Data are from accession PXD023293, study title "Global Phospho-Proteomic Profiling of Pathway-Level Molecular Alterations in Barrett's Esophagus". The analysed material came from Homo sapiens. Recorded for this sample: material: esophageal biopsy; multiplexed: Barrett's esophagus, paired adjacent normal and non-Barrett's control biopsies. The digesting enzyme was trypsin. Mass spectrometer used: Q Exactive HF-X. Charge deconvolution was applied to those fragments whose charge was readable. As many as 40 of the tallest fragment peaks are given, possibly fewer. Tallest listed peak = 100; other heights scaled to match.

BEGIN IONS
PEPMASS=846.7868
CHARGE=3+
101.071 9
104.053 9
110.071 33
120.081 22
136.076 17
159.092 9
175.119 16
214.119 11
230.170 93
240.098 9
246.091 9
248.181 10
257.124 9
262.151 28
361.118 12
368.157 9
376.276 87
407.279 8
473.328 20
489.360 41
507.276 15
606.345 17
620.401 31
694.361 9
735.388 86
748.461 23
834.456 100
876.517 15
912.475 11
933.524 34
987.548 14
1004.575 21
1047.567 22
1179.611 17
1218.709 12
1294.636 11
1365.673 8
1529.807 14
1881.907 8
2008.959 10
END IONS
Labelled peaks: y1 (376.276); y2 (489.360); y3 (620.401); y4 (748.461); y5 (876.517); y6 (1004.575); b3 (507.276); b4 (606.345); b5 (735.388); b6 (834.456); b7 (933.524); b8 (1047.567); y6-NH3 (987.548); VN internal (214.119); NM internal (246.091); QQ internal (257.124); NMD internal (361.118); immonium Q (101.071); immonium M (104.053); immonium Y (136.076); intact tag (230.170)
Match: [+229.1629]-GGYVEVVNMDAAVQQQMLK[+229.1629], probability 0.99
Mods: a TMT 6/10/11-plex tag on the N-terminus and a TMT 6/10/11-plex tag on K19; Formula: C105[13C]8H186N26[15N]2O33S2; Calculated mass: 2537.3388 Da; Share of listed intensity explained: 72%; Protein's organism: Homo sapiens; Neutral mass: 2537.339 Da